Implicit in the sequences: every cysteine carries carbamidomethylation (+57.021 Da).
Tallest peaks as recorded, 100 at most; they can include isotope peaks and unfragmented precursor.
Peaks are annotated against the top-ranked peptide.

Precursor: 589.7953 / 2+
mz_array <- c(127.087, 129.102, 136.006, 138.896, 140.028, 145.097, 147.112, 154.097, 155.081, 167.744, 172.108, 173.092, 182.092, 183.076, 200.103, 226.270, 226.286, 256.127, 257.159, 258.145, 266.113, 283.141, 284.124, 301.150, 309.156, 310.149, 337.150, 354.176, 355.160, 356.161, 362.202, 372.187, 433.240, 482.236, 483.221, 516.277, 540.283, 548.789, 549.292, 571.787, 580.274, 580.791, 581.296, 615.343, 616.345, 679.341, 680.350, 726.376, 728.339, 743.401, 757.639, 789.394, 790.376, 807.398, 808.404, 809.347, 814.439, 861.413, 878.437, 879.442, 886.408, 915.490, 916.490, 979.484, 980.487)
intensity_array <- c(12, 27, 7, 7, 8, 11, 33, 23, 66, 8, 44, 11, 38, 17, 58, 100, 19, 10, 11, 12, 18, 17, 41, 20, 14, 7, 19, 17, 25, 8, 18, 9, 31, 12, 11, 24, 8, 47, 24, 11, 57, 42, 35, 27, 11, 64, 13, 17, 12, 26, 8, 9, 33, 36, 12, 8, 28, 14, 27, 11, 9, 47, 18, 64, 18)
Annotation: y1-H2O at 129.102, internal AT-CO at 145.097, y1 at 147.112, internal AT-H2O at 155.081, a2 at 172.108, internal AT at 173.092, b2-H2O at 182.092, b2-NH3 at 183.076, b2 at 200.103, y2-H2O at 257.159, y2-NH3 at 258.145, b3-H2O at 283.141, b3-NH3 at 284.124, b3 at 301.150, b4-H2O at 354.176, b4-NH3 at 355.160, b4-NH3 isotope at 356.161, y3 at 362.202, b4 at 372.187, y4 at 433.240, b5-H2O at 482.236, b5-NH3 at 483.221, y5-CH4SO at 516.277, y5 at 580.274, p-H2O++ at 580.791, p-H2O++ isotope at 581.296, y6-CH4SO at 615.343, y6-CH4SO isotope at 616.345, y6 at 679.341, y6 isotope at 680.350, b7-H2O at 728.339, y7-CH4SO at 743.401, y7-H2O at 789.394, y7-NH3 at 790.376, y7 at 807.398, y7 isotope at 808.404, y8-CH4SO at 814.439, y8-NH3 at 861.413, y8 at 878.437, y8 isotope at 879.442, b9-H2O at 886.408, y9-CH4SO at 915.490, y9-CH4SO isotope at 916.490, y9 at 979.484, y9 isotope at 980.487
Peptide: QATAQVM[Oxidation]ASQK [0.99]
Modifications: oxidation on M7
Formula: C47H83N15O18S
Theoretical neutral mass: 1177.5761 Da
Precursor mass error: -0.1 ppm
Explained intensity: 76%
Backbone bonds with an ion: 8 of 10
Species: Chlamydomonas reinhardtii

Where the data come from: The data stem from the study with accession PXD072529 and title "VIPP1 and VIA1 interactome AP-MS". Species listed for the study: Synechocystis sp. PCC 6803 and Chlamydomonas reinhardtii. Experimental condition: extract: co-immunoprecipitation eluate, in-gel trypsin digest. Digestion: trypsin. The peptide ions were fragmented by HCD.